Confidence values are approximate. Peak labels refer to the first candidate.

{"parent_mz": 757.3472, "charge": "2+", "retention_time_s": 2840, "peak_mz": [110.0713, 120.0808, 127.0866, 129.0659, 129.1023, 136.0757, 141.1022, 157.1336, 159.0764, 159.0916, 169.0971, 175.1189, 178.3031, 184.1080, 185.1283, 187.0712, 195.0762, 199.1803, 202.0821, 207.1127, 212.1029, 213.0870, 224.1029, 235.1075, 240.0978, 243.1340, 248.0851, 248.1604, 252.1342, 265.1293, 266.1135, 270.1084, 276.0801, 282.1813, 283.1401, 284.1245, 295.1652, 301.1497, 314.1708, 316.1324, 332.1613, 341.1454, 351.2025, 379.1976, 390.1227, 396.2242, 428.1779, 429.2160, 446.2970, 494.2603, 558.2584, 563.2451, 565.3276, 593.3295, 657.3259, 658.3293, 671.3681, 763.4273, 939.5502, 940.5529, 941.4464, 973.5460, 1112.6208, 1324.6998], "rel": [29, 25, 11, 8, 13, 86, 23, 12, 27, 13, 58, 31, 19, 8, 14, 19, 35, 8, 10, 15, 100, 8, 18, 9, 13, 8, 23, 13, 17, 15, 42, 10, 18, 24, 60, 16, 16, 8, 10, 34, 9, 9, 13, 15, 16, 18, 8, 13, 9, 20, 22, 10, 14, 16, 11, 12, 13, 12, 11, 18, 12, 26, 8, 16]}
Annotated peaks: 295.1652 y2; 185.1283 b2; 314.1708 b3; 558.2584 b5; 494.2603 b5-CH4SO; 157.1336 a2; 136.0757 immonium Y
Peptide: LAEM(ox)PADSGYPAYL (speculative); LAEMP(ox)ADSGYPAYL (speculative)
Measured neutral mass: 1512.680 Da

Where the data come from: Taxonomy: Scylla paramamosain. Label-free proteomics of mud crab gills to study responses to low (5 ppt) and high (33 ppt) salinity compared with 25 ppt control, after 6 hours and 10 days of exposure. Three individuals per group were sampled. Peptides were produced with trypsin as the protease. Instrument: Orbitrap Fusion Lumos (fragmentation by HCD).